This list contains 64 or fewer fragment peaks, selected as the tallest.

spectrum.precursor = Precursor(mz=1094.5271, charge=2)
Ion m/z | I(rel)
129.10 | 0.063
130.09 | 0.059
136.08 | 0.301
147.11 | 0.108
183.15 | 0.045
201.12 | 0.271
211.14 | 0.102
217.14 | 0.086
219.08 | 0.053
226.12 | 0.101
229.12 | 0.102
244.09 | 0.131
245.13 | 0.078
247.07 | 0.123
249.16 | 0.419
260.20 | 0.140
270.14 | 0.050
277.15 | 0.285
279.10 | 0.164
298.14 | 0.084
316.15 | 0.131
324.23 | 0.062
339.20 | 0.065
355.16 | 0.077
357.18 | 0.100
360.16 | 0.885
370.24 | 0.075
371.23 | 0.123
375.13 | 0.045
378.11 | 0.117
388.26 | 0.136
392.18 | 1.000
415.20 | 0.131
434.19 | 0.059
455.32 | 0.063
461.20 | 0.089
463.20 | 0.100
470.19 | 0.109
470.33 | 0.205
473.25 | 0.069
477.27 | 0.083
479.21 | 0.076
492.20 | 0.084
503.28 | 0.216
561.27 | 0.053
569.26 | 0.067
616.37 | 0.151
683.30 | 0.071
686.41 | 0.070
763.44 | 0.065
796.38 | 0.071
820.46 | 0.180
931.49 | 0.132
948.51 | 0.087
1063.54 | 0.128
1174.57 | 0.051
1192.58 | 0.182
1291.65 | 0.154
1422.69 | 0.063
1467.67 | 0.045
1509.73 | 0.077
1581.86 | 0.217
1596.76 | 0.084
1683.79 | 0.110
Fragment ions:
147.11  y1
260.20  y2
388.26  y3
503.28  y4
616.37  y5
763.44  y6
820.46  y7
948.51  y8
1063.54  y9
1192.58  y10
1291.65  y11
1422.69  y12
1509.73  y13
1596.76  y14
1683.79  y15
277.15  b2
392.18  b3
129.10  y1-H2O
130.09  y1-NH3
370.24  y3-H2O
371.23  y3-NH3
931.49  y8-NH3
1174.57  y10-H2O
249.16  a2
201.12  internal-IS
219.08  internal-SM
229.12  internal-DI
244.09  internal-DQ
279.10  internal-YD
298.14  internal-DIS-H2O
316.15  internal-DIS
357.18  internal-LDQ
360.16  internal-MVE
479.21  internal-YDIS
136.08  imm. Y
Call: LYDISSSMVEDQGFLDQLK, 99%
Mods: none
Elemental formula: C96H150N22O34S
Monoisotopic mass: 2187.0406 Da
Backbone bonds with an ion: 17 of 18
Measured neutral mass: 2187.040 Da

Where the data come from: Species in the dataset: Spodoptera frugiperda and Trichoplusia ni. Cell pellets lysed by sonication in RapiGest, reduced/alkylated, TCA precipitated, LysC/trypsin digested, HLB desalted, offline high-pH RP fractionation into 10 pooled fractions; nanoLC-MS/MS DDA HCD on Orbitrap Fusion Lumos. The protease used was trypsin. Where isotope peaks gave a fragment's charge, it was converted to its singly charged m/z.